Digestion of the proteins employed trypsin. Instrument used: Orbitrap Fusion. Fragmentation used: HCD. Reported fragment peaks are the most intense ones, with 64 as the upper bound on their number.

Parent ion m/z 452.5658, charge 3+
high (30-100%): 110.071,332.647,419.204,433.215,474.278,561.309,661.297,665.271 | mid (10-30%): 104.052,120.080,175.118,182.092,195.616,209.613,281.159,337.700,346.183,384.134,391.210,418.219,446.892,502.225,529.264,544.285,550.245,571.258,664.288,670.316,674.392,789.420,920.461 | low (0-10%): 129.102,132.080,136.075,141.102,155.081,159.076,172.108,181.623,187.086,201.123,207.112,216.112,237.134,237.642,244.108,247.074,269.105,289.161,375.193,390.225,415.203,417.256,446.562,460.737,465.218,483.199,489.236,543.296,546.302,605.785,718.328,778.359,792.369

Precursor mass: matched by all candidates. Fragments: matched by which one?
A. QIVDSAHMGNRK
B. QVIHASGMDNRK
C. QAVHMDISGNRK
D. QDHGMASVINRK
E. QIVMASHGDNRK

QAVHMDISGNRK, option C.

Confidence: 99%
Matched peaks: {"y5": 561.309, "b6-NH3": 665.271, "b6-H2O²⁺": 332.647, "y4": 474.278, "b4-NH3": 419.204, "imm(H)": 110.071, "y7": 789.420, "y5²⁺": 281.159, "b4-H2O": 418.219, "y6": 674.392, "y9²⁺": 529.264, "int HMD": 384.134, "y8": 920.461, "prec-NH3³⁺": 446.892, "b4-H2O²⁺": 209.613, "b6-H2O": 664.288, "y6²⁺": 337.700, "imm(M)": 104.052, "b5-NH3": 550.245, "y5-NH3": 544.285, "b2-H2O": 182.092, "int SGNR": 415.203, "int VHMD": 483.199, "y4²⁺": 237.642, "prec-H2O³⁺": 446.562, "y1-H2O": 129.102, "int HM": 269.105, "int IS": 201.123, "y5-H2O": 543.296, "y3": 417.256, "int MD": 247.074, "y8²⁺": 460.737, "int VH": 237.134, "a2": 172.108, "b7-NH3": 778.359}